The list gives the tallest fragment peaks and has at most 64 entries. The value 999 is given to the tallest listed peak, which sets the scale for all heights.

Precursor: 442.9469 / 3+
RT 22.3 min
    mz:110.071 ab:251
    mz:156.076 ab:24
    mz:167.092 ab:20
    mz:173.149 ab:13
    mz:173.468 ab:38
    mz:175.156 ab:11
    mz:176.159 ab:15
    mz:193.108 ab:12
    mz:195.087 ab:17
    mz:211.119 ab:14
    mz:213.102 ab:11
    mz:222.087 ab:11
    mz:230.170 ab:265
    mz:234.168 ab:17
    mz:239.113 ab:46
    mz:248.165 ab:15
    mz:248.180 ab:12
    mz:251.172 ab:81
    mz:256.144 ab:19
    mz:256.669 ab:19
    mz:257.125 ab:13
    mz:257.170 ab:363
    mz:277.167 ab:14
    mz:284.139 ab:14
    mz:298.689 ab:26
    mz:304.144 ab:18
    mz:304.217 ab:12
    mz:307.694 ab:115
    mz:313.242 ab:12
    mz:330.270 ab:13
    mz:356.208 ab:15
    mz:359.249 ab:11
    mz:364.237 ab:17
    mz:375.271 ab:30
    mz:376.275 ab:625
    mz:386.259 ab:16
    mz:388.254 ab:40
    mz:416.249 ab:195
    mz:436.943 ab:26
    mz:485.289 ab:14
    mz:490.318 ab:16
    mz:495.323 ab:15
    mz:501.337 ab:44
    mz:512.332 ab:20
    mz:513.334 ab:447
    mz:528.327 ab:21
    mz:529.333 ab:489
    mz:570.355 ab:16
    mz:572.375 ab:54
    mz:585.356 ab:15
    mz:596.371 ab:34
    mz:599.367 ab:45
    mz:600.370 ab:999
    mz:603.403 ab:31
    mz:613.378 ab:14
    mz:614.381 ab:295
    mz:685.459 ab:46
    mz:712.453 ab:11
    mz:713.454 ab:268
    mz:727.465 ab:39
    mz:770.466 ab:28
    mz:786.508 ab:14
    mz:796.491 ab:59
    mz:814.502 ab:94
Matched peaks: [(376.275, "y1 +K(tmt)"), (513.334, "y2 +H"), (257.170, "y2^2+"), (614.381, "y3 +T"), (307.694, "y3^2+"), (727.465, "y4 +I"), (364.237, "y4^2+"), (416.249, "b1 +(tmt)-W"), (529.333, "b2 +L"), (600.370, "b3 +A"), (713.454, "b4 +I"), (814.502, "b5 +T"), (359.249, "y1-NH3"), (495.323, "y2-H2O"), (596.371, "y3-H2O"), (298.689, "y3-H2O^2+"), (796.491, "b5-H2O"), (388.254, "a1"), (501.337, "a2"), (572.375, "a3"), (685.459, "a4"), (786.508, "a5"), (436.943, "precursor-H2O^3+"), (211.119, "int. TH-CO"), (239.113, "int. TH"), (110.071, "Imm-H"), (230.170, "intact tag")]
Assignment: (tmt)-WLAITHK(tmt)
P(correct): 0.99
Lower-ranked matches: none in contention
Modified residues: a TMT 6/10/11-plex tag on the N-terminus and a TMT 6/10/11-plex tag on K7; Error: -2.8 ppm; Intensity explained: 87%; Cleavages seen: 6 of 6; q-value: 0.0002; Protein: Ribonuclease III-like protein (CTHT_0050320, G0SCV2)

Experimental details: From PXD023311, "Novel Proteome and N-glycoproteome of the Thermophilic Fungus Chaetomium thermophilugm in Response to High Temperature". Species sampled: Thermochaetoides thermophila. Protease for the digest: trypsin. The instrument in this experiment was Q Exactive Plus; ions were fragmented by HCD.